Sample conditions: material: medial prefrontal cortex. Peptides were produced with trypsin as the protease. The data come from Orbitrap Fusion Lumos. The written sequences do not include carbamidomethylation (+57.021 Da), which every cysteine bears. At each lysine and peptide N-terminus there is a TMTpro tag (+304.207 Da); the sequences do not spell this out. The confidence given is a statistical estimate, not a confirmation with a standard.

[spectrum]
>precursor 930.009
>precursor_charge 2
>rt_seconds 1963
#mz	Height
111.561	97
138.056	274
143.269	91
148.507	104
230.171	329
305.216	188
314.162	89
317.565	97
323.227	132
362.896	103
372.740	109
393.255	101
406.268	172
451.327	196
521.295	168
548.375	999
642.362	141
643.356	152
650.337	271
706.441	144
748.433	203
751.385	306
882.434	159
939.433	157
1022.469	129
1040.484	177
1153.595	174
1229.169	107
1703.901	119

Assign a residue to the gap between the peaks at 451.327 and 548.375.
They sit 97.048 apart, and that matches proline (P) (residue mass 97.053).

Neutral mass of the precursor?
In daltons, 1858.003, from (m/z − 1.00728) × 2.

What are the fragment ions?
305.216 (whole tag), 406.268 (b1), 451.327 (y1), 521.295 (b2), 548.375 (y2), 650.337 (b3), 706.441 (y4), 751.385 (b4), 882.434 (b5), 939.433 (b6), 1022.469 (b7-H2O), 1040.484 (b7), 1153.595 (b8)

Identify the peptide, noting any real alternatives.
TDETMGTLGTPK, 0.99

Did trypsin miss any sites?
It has none.

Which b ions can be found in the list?
b1, b2, b3, b4, b5, b6, b7 and b8.